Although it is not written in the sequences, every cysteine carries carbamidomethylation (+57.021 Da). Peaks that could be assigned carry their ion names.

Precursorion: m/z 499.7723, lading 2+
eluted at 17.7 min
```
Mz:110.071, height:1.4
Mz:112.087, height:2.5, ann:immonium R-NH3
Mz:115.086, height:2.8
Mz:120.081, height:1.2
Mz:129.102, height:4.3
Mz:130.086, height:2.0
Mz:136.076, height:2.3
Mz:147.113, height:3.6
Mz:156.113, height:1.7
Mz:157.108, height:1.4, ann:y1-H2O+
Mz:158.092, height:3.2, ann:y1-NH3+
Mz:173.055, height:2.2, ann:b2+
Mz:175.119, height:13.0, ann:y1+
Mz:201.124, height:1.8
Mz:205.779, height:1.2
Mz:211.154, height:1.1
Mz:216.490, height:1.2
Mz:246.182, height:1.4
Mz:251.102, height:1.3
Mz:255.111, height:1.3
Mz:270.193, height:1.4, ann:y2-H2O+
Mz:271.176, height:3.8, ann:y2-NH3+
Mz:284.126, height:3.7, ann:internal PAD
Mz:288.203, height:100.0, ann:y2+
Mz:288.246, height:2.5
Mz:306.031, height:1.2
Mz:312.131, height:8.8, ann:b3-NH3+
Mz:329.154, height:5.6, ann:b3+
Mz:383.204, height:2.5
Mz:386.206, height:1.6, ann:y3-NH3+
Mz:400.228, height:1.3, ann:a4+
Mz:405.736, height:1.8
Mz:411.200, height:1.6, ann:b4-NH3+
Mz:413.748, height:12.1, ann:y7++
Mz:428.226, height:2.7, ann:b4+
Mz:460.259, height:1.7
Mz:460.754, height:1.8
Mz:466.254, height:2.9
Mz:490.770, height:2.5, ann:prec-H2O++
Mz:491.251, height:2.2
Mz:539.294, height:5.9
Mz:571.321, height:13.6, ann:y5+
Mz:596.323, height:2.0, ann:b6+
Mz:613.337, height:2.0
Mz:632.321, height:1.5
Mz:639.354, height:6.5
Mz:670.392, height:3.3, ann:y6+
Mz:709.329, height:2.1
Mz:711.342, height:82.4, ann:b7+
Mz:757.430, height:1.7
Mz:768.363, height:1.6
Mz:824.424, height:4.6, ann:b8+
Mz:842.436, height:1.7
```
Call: GDRVPADLR
Confidence in the match: 0.50
Next best: GDRVPADIR, probability 0.50
These differ only by I and L, which have the same mass.

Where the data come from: Species in the dataset: Homo sapiens and Mus musculus. Conditions of this sample: strain: C57BL/6; material: cerebellum; genotype: Sacs knockout; extract: whole tissue lysate (8 M urea); method: Orbitrap Exploris 480. Digestion enzyme: trypsin. Frag. method: HCD.